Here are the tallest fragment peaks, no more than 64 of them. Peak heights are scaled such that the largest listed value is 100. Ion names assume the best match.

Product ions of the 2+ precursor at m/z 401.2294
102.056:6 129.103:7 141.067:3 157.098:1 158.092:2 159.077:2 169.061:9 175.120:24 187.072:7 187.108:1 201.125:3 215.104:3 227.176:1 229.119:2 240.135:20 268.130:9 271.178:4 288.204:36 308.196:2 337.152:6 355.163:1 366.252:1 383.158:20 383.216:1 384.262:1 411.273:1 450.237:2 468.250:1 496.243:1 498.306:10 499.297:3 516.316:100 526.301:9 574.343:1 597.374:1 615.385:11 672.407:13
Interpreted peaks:
* 175.120 = y1 +R
* 288.204 = y2 +L
* 516.316 = y4 +DL
* 615.385 = y5 +V
* 308.196 = y5 2+
* 672.407 = y6 +G
* 187.072 = b2 +EG
* 158.092 = y1-NH3
* 271.178 = y2-NH3
* 384.262 = y3-NH3
* 498.306 = y4-H2O
* 597.374 = y5-H2O
* 169.061 = b2-H2O
* 268.130 = b3-H2O
* 383.158 = b4-H2O
* 496.243 = b5-H2O
* 102.056 = a1
* 159.077 = a2
* 129.103 = int(GV-CO)
* 157.098 = int(GV)
* 187.108 = int(VD-CO)
* 201.125 = int(DL-CO)
* 215.104 = int(VD)
* 227.176 = int(LL)
* 229.119 = int(DL)
Leading candidate: EGVDLLR
Confidence in the match: confident, 99%
Mods: none; Formula: C34H60N10O12; Error: +6.3 ppm; Explained intensity: 85%; Protein: Carbonic anhydrase (MMP1299, Q6LXQ0); Position in protein: 117-123; Species: Methanococcus maripaludis; Order taken from the database: D4-L5

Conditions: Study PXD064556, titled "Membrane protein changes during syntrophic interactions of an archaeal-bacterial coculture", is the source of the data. Species in the dataset: Nitratidesulfovibrio vulgaris str. Hildenborough and Methanococcus maripaludis S2. Recorded for this sample: material: whole cells; medium: CCMA medium, anaerobic, 37 °C; time: stationary phase. Cleaved with trypsin. Precursors were fragmented using HCD; instrument: Orbitrap Exploris 480.